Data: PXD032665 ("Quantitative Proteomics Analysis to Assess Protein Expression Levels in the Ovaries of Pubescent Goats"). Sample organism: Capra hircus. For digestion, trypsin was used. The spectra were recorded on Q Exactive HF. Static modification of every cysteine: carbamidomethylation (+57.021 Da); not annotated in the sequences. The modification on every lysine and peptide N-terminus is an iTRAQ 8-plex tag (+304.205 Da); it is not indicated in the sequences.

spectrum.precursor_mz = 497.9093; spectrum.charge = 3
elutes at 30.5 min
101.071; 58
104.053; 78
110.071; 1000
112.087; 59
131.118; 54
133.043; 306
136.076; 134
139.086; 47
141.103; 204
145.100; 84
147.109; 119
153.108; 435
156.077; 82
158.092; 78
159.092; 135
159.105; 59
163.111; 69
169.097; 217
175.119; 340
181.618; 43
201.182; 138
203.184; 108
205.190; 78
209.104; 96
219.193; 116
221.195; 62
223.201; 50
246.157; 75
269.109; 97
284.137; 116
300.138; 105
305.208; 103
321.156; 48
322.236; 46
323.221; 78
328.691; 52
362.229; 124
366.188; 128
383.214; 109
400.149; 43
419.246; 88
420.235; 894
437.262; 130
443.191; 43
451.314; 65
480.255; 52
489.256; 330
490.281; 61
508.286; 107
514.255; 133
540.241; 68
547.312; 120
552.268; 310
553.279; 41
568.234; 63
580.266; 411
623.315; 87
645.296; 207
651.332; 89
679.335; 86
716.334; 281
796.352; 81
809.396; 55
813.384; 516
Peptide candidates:
* DCVPAMMHAR	high
Modified residues: only the fixed ones | Elemental formula: C54[13C]7H102N19[15N]O17S3 | Precursor mass error: -2.6 ppm | Explained intensity: 61% | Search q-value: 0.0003 | Residues the ladder does not order: none
Ion assignments: 104.053 -> imm. M | 110.071 -> imm. H | 112.087 -> imm. R-NH3 | 133.043 -> imm. C(cam) | 141.103 -> int. PA-CO | 158.092 -> y1-NH3 | 169.097 -> int. PA | 175.119 -> y1 | 209.104 -> int. HA | 246.157 -> y2 | 269.109 -> int. MH | 300.138 -> int. PAM | 366.188 -> y3-NH3 | 383.214 -> y3 | 400.149 -> int. MMH | 420.235 -> b1 | 514.255 -> y4 | 552.268 -> a2 | 568.234 -> int. PAMMH | 580.266 -> b2 | 645.296 -> y5 | 679.335 -> b3 | 716.334 -> y6 | 796.352 -> y7-NH3 | 813.384 -> y7